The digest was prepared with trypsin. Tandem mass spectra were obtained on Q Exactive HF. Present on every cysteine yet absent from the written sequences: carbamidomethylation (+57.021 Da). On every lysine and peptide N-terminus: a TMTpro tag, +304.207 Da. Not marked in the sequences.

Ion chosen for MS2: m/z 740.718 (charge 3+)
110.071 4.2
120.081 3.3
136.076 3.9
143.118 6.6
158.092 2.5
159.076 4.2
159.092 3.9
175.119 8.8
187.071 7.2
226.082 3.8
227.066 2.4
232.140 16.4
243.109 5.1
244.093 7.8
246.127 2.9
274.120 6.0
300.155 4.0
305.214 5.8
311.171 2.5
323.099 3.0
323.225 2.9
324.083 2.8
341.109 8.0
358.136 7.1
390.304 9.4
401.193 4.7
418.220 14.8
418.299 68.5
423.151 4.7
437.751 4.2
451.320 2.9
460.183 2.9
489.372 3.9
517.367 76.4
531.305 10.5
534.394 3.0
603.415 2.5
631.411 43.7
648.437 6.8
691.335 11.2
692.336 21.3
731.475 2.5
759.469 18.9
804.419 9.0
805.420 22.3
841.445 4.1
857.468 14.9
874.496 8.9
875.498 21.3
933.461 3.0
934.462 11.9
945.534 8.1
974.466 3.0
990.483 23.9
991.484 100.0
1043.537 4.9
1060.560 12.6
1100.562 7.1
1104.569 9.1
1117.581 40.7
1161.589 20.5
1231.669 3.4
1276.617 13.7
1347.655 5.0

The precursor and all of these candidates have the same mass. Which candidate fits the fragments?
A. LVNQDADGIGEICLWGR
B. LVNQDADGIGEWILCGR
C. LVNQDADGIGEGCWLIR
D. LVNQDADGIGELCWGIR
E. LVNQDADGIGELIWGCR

A - LVNQDADGIGEICLWGR.

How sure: near certain, 99%
Peak labels:
- 175.12: y1
- 232.14: y2
- 418.22: y3
- 531.31: y4
- 691.34: y5
- 804.42: y6
- 933.46: y7
- 990.48: y8
- 418.30: b1
- 517.37: b2
- 631.41: b3
- 759.47: b4
- 874.50: b5
- 945.53: b6
- 1060.56: b7
- 1117.58: b8
- 158.09: y1-17
- 401.19: y3-17
- 857.47: b5-17
- 1043.54: b7-17
- 1100.56: b8-17
- 390.30: a1
- 489.37: a2
- 603.42: a3
- 731.48: a4
- 159.08: DA-28 internal
- 187.07: DA internal
- 243.11: NQ internal
- 244.09: QD internal
- 246.13: IC-28 internal
- 274.12: IC internal
- 300.16: IGE internal
- 358.14: NQD internal
- 460.18: GEIC internal
- 159.09: W immonium
- 305.21: whole tag